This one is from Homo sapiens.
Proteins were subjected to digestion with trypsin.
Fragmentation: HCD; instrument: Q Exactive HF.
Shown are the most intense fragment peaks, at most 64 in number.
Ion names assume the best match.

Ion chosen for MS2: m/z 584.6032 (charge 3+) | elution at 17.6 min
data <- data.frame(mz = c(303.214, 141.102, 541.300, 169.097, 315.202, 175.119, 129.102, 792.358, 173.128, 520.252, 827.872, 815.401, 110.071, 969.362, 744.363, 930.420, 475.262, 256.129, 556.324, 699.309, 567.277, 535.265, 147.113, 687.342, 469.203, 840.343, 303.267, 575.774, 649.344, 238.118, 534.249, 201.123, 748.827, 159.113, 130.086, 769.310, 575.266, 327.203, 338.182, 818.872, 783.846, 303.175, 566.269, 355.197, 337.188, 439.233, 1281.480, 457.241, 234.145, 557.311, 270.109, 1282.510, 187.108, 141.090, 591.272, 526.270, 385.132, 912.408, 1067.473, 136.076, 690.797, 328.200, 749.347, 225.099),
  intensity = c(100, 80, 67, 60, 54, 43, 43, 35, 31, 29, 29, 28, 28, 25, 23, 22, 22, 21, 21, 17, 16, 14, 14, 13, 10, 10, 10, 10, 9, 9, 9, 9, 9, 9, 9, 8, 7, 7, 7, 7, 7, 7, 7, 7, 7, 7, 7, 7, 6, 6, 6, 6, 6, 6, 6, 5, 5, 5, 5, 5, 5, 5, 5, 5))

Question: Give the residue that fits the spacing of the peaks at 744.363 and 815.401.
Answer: Taking the difference yields 71.038, in agreement with alanine (A), residue mass 71.037.

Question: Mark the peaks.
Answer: 303.214 = y2, 141.102 = a2, 169.097 = b2, 175.119 = y1, 792.358 = y15^2+, 827.872 = y16^2+, 815.401 = y8, 110.071 = immonium H, 744.363 = y7, 930.420 = y9, 475.262 = y4, 256.129 = b3, 699.309 = y13^2+, 687.342 = y6, 469.203 = b9^2+, 238.118 = b3-H2O, 534.249 = y10^2+, 159.113 = int(SV-CO), 327.203 = a4, 818.872 = y16-H2O^2+, 783.846 = y15-NH3^2+, 355.197 = b4, 337.188 = b4-H2O, 270.109 = int(GPD), 187.108 = int(SV), 591.272 = y11^2+, 385.132 = int(PDGD), 912.408 = y9-H2O, 1067.473 = y10, 690.797 = y13-NH3^2+

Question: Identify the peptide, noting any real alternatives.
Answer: PASVSENHDAGPDGDKR
Reliability: confident